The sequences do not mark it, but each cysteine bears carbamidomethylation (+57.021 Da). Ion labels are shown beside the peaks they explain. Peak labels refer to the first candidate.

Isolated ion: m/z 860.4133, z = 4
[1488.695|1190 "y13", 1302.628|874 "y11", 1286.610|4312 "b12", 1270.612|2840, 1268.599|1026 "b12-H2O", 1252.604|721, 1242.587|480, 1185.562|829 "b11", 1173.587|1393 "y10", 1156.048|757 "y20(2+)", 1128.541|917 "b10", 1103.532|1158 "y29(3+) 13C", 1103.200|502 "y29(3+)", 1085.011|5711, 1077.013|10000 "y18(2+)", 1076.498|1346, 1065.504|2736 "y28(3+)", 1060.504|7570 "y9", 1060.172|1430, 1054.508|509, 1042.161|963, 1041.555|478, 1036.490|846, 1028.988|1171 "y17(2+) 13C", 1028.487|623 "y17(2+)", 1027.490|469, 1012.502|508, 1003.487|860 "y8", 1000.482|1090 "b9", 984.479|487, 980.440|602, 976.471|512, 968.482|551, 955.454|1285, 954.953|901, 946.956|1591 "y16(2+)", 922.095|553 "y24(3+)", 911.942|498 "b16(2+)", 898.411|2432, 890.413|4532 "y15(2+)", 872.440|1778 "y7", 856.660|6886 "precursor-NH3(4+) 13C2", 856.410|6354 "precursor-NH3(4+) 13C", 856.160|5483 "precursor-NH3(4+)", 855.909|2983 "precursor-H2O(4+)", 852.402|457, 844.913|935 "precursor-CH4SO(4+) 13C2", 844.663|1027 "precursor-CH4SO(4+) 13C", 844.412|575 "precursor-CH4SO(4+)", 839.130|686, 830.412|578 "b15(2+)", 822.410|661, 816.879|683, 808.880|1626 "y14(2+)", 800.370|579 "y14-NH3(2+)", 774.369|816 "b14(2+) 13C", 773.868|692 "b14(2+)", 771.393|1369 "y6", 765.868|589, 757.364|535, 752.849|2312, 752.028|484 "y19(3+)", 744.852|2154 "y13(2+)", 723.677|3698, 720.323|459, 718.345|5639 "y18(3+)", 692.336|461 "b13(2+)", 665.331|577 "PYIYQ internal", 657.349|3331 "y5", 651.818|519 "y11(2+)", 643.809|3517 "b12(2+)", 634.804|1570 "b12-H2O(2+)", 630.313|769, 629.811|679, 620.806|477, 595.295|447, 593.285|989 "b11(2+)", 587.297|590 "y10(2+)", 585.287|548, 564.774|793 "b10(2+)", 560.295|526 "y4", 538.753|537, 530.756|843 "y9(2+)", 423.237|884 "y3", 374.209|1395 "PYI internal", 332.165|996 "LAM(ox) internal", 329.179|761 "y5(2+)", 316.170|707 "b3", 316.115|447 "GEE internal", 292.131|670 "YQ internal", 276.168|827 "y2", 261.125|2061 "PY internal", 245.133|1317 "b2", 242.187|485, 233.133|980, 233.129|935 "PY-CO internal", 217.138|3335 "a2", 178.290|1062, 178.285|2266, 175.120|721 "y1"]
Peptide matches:
1. MLAM(ox)VLHGMQGTPYIYQGEEIGMTNPHFTR	45%
2. MLAMVLHGM(ox)QGTPYIYQGEEIGMTNPHFTR	45%
3. M(ox)LAMVLHGMQGTPYIYQGEEIGMTNPHFTR	10%
Protein match: Trehalose-6-phosphate hydrolase (treC, P28904) | Neutral mass: 3437.624 Da

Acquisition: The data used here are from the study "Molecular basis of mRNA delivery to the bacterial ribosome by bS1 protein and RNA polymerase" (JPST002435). Source organism: Escherichia coli. Experimental condition: fraction: peptide SEC fraction 6. Protease: trypsin. Instrument: Orbitrap Fusion Lumos, HCD.